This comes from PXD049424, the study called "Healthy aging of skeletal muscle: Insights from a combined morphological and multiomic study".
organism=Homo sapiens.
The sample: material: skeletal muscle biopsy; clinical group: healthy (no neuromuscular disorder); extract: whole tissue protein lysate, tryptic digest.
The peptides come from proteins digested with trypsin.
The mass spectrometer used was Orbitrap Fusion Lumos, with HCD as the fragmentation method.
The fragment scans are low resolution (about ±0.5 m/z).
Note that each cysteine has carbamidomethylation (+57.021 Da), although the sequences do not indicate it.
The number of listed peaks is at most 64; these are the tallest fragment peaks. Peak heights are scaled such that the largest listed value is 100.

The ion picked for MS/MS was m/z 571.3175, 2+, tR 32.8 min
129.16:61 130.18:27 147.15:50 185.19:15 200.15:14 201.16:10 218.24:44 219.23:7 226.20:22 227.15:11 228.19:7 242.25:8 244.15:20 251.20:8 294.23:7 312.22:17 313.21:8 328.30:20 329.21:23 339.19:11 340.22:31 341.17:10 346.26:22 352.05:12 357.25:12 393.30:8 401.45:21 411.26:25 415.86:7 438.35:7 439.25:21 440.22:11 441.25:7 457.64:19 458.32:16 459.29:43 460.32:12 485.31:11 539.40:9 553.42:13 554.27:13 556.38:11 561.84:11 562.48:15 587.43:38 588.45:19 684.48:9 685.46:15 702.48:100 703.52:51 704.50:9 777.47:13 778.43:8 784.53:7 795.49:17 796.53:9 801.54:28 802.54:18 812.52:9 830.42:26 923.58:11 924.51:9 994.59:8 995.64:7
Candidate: KYFDEKIAK (0.90); alternatively KYFDEIKAK (0.10)
Two adjacent residues could be the other way round.
Molecular formula: C54H84N12O15
Precursor mass error: +2.2 ppm
Explained intensity: 27%
Observed mass: 1140.620 Da
Marked peaks for the first candidate: y1-H2O 129.16, y1 147.15, y2-H2O 200.15, y2 218.24, a3 411.26, b3 439.25, y4 459.29, y4 isotope 460.32, prec-H2O^2+ 562.48, y5 588.45, y6-H2O 685.46